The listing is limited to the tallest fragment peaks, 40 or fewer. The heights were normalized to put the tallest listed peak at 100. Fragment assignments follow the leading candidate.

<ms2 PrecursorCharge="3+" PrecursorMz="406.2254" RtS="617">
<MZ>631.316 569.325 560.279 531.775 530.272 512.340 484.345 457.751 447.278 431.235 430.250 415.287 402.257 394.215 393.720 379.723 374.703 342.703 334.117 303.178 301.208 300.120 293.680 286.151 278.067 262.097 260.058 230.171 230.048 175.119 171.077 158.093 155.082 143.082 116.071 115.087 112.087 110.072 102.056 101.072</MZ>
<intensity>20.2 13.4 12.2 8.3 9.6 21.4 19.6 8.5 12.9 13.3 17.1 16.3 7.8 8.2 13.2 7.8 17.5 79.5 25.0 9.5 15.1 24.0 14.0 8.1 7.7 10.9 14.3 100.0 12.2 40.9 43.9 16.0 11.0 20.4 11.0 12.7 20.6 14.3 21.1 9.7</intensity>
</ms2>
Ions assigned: y1+ +R 175.119, y2+ +Q 303.178, y3+ +Q 431.235, y4+ +E 560.279, y5+ +A 631.316, y6++ +R 394.215, b1+ +[TMT6plex]-A 301.208, b2+ +E 430.250, b3++ +R 293.680, b5++ +AE 393.720, b6++ +Q 457.751, y1-NH3+ 158.093, y2-NH3+ 286.151, b3-NH3+ 569.325, a2+ 402.257, Imm-Q 101.072, Imm-E 102.056, Imm-R-NH3 112.087, cleaved tag 230.171
Possible sequences: {"[TMT6plex]-AERAEQQR": "99%"}
Modifications: a TMT 6/10/11-plex tag on the N-terminus
Monoisotopic mass: 1215.6523 Da
Error: +1.7 ppm
Cleavages seen: 7 of 7
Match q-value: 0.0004

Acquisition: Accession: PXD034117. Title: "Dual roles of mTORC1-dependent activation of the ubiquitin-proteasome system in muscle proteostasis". Sample: Mus musculus. Conditions of this sample: material: skeletal muscle. Digestion was done with trypsin. The spectra were recorded on Q Exactive HF.